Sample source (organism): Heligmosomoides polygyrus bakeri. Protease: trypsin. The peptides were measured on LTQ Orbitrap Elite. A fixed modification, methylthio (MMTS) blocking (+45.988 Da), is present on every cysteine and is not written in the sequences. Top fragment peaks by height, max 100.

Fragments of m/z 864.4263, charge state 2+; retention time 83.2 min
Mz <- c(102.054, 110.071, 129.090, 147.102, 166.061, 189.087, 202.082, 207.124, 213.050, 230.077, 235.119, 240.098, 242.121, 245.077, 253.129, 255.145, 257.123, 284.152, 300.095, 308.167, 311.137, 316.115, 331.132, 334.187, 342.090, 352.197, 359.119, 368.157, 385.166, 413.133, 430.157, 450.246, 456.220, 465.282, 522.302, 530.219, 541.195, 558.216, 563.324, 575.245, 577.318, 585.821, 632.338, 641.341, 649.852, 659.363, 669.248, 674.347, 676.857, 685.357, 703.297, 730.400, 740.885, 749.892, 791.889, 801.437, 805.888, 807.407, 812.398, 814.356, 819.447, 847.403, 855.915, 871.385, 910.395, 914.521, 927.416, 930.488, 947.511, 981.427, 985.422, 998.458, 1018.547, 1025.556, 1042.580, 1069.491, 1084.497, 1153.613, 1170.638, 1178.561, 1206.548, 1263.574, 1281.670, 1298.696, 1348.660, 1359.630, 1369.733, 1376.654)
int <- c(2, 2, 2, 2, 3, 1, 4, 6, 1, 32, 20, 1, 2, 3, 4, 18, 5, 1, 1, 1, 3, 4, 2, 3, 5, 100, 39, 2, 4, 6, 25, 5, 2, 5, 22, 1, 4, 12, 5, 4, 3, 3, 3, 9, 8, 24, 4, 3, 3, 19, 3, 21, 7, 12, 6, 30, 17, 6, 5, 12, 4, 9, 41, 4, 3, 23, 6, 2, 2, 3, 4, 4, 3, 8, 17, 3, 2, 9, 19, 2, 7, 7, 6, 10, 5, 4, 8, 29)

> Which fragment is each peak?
{"y3": 352.197, "prec-NH3++": 855.915, "b3": 359.119, "b2": 230.077, "y8": 801.437, "b13": 1376.654, "b4": 430.157, "y6": 659.363, "y9": 914.521, "y5": 522.302, "y7": 730.400, "PH internal": 235.119, "y11": 1170.638, "y2": 255.145, "b15++": 805.888, "y10": 1042.580, "b5": 558.216, "y14++": 749.892, "y12": 1298.696, "y11-NH3": 1153.613, "y12-NH3++": 641.341, "y10-NH3": 1025.556, "y12++": 649.852, "y13": 1369.733, "b11": 1206.548, "y14-H2O++": 740.885, "b12": 1263.574, "y15++": 807.407, "b8": 927.416, "b4-NH3": 413.133, "y12-NH3": 1281.670, "PH-CO internal": 207.124, "QQ internal": 257.123, "b3-NH3": 342.090, "a13": 1348.660, "y4": 465.282, "b13-NH3": 1359.630, "b6-NH3": 669.248, "b9": 998.458, "a2": 202.082, "DEA internal": 316.115, "b8-NH3": 910.395, "b10": 1069.491, "y3-H2O": 334.187, "y11++": 585.821, "DE internal": 245.077, "b9-NH3": 981.427, "y13-NH3++": 676.857, "a11": 1178.561, "imm(E)": 102.054, "imm(H)": 110.071, "AQQQ internal": 456.220, "a5": 530.219, "b2-NH3": 213.050}

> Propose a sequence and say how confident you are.
NDEAQQQLAAHGLPHV
Estimated confidence: 99%